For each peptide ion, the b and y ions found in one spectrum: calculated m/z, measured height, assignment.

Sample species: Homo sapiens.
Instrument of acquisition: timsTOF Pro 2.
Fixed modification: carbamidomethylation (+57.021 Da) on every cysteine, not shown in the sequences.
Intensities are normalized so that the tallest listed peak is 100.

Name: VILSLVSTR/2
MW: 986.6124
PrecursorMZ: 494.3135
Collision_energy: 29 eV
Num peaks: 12
213.160 4 b2
326.244 5 b3
363.199 5 y3
413.276 3 b4
462.267 16 y4
526.360 3 b5
575.351 9 y5
625.428 3 b6
662.383 57 y6
775.467 100 y7
813.508 1 b8
888.551 6 y8

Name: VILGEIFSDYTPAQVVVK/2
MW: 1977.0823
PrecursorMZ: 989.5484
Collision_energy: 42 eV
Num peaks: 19
345.250 50 y3
444.318 44 y4
512.308 43 b5
572.377 41 y5
625.392 100 b6
643.414 22 y6
740.466 46 y7
772.460 28 b7
841.514 35 y8
859.492 44 b8
974.519 25 b9
1004.578 15 y9
1119.604 31 y10
1137.583 19 b10
1206.636 31 y11
1238.630 14 b11
1335.683 25 b12
1353.705 13 y12
1466.789 7 y13

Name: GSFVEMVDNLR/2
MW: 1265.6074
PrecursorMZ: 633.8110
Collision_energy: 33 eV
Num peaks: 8
292.129 50 b3
517.273 57 y4
616.341 100 y5
651.281 43 b6
747.382 78 y6
876.424 24 y7
975.493 28 y8
1122.561 10 y9

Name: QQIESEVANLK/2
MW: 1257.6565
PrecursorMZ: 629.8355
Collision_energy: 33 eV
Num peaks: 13
257.124 33 b2
260.197 36 y2
374.240 78 y3
445.277 38 y4
499.251 13 b4
544.345 44 y5
673.388 19 y6
760.420 100 y7
885.431 26 b8
889.463 81 y8
1002.547 74 y9
1112.558 33 b10
1130.605 37 y10